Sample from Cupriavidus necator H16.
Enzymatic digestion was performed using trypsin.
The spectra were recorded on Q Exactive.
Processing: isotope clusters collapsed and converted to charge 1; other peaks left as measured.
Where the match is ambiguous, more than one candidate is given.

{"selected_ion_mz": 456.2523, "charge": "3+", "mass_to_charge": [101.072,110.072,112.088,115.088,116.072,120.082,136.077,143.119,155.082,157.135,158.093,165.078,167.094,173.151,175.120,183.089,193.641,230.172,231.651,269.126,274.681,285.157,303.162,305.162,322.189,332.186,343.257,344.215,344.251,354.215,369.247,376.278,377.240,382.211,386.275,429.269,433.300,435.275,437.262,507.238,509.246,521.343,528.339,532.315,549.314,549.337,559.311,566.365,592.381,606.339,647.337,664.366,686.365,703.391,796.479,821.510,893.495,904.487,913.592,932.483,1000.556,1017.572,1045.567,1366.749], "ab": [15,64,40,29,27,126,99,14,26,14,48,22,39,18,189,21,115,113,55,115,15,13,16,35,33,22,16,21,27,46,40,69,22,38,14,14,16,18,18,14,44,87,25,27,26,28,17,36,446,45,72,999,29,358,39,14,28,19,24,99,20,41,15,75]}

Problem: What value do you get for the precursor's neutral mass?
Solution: M = (m/z − 1.00728) × 3 = 1365.735 Da.

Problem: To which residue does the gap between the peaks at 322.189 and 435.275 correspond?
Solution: Spacing 113.086 -> leucine or isoleucine (L/I), residue mass 113.084.

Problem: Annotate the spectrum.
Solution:
- 175.120: y(1)
- 322.189: y(2)
- 435.275: y(3)
- 549.314: y(4)
- 606.339: y(5)
- 703.391: y(6)
- 386.275: b(1)
- 193.641: b(1)²⁺
- 549.337: b(2)
- 664.366: b(3)
- 932.483: b(6)
- 1045.567: b(7)
- 158.093: y(1)-NH3
- 305.162: y(2)-NH3
- 686.365: y(6)-NH3
- 532.315: b(2)-NH3
- 647.337: b(3)-NH3
- 521.343: a(2)
- 904.487: a(6)
- 1017.572: a(7)
- 1366.749: p
- 155.082: internal PG
- 269.126: internal PGN
- 285.157: internal GNL
- 382.211: internal PGNL
- 112.088: imm R-NH3
- 120.082: imm F
- 136.077: imm Y
- 230.172: tag ion

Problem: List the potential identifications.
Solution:
#1 [+229.1629]-RYDPGNLFR (prob. 0.99)

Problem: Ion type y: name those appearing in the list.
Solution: y1, y2, y3, y4, y5 and y6.

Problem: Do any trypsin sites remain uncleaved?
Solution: 1 missed, following R1.

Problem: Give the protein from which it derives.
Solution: FAD-binding oxidoreductase (H16_A0996, Q0KCY2), residues 445 to 453.

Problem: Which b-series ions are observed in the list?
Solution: b1, b2, b3, b6 and b7.